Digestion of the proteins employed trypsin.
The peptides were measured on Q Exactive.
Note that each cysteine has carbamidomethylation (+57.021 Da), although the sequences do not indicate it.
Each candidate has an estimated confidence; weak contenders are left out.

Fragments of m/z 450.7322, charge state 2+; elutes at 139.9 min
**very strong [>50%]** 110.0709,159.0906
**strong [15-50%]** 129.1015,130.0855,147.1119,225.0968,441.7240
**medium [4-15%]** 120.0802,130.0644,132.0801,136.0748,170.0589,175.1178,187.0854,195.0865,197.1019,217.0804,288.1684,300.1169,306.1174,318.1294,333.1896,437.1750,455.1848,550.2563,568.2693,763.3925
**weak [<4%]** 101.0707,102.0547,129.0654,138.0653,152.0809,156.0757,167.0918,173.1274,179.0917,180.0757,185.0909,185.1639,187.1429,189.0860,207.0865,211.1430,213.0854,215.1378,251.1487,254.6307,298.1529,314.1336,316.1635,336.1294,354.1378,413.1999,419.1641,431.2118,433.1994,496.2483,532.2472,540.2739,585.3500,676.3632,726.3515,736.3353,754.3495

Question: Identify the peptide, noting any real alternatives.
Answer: HSETLWK (99%)

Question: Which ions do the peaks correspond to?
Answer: 147.11 y1 +K | 333.19 y2 +W | 676.36 y5 +ETL | 763.39 y6 +S | 225.10 b2 +HS | 354.14 b3 +E | 455.18 b4 +T | 568.27 b5 +L | 754.35 b6 +W | 129.10 y1-H2O | 130.09 y1-NH3 | 316.16 y2-NH3 | 207.09 b2-H2O | 336.13 b3-H2O | 437.18 b4-H2O | 550.26 b5-H2O | 736.34 b6-H2O | 197.10 a2 | 540.27 a5 | 726.35 a6 | 441.72 prec-H2O²⁺ | 187.14 int. TL-CO | 189.09 int. SE-CO | 215.14 int. TL | 217.08 int. SE | 300.12 int. SET-H2O | 318.13 int. SET | 431.21 int. SETL | 102.05 imm. E | 110.07 imm. H | 159.09 imm. W

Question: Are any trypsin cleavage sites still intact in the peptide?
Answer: None were missed.

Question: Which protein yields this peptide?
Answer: Nucleolar protein 16 (Bm4225, A0A4E9EY58), residues 317 to 323.

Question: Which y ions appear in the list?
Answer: y1, y2, y5 and y6.